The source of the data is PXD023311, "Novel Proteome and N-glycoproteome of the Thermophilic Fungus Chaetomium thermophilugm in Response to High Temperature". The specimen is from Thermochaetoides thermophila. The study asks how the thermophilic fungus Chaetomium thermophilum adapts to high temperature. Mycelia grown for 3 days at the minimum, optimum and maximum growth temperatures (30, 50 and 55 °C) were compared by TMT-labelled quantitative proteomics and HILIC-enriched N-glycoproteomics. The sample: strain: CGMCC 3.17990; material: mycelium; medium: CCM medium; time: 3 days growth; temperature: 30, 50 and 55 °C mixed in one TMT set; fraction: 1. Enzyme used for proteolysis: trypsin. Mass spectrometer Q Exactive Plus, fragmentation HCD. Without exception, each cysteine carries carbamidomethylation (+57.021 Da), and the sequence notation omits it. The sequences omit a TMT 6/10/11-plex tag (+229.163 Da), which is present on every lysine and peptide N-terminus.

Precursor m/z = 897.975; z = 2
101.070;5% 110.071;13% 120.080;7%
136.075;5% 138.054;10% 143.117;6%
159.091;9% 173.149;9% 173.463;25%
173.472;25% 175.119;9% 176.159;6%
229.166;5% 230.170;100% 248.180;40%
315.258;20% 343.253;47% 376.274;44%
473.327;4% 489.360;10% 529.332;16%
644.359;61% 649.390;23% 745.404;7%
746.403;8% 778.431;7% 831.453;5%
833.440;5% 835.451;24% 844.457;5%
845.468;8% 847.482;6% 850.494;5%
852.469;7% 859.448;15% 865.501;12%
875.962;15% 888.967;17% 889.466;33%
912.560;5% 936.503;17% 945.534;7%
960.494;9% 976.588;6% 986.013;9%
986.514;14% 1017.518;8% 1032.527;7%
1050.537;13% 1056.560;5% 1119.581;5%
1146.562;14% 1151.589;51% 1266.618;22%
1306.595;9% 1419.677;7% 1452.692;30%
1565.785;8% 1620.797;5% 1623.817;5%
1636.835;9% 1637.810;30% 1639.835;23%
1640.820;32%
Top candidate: LWDTNTGECLK, 99%
Elemental formula: C73[13C]8H129N17[15N]2O24S
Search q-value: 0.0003
Protein: CTLH domain-containing protein (CTHT_0061820, G0SFF1)
Neutral mass: 1793.935 Da
Fragment annotation: y1 = 376.274, y2 = 489.360, y3 = 649.390, y4 = 778.431, y5 = 835.451, y6 = 936.503, y7 = 1050.537, y8 = 1151.589, y9 = 1266.618, y10 = 1452.692, b1 = 343.253, b2 = 529.332, b3 = 644.359, b4 = 745.404, b5 = 859.448, b6 = 960.494, b7 = 1017.518, b8 = 1146.562, b9 = 1306.595, b10 = 1419.677, y7-H2O = 1032.527, a1 = 315.258, a5 = 831.453, parent-H2O²⁺ = 888.967, parent-NH3²⁺ = 889.466, imm. W = 159.091, tag ion = 230.170